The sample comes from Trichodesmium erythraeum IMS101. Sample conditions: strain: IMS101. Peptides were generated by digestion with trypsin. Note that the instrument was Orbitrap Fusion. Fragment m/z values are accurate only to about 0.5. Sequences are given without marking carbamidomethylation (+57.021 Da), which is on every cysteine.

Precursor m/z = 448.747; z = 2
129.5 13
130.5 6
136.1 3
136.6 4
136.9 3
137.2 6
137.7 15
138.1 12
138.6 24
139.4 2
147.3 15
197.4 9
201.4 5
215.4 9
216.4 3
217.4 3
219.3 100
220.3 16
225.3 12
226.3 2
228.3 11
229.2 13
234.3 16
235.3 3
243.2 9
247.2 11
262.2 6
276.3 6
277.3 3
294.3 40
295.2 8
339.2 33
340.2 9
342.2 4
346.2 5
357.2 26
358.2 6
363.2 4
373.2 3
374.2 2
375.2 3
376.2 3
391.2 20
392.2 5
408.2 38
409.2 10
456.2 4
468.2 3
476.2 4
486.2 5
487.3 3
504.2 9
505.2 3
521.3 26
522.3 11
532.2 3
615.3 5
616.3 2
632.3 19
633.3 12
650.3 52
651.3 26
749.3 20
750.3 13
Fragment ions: y1 +K = 147.3, y2 +F = 294.3, y3 +N = 408.2, y4 +L = 521.3, y5 +E = 650.3, y6 +V = 749.3, b2 +FV = 247.2, y3-NH3 = 391.2, y4-NH3 = 504.2, y5-H2O = 632.3, b2-H2O = 229.2, a2 = 219.3, y3-NH3 iso1 = 392.2, y3 iso1 = 409.2, y4-NH3 iso1 = 505.2, y4 iso1 = 522.3, y5 iso1 = 651.3
First choice: FVELNFK
Match confidence: 0.99
Mods: none
Chemical formula: C44H65N9O11
Backbone bonds with an ion: 6 of 6
Species: Trichodesmium erythraeum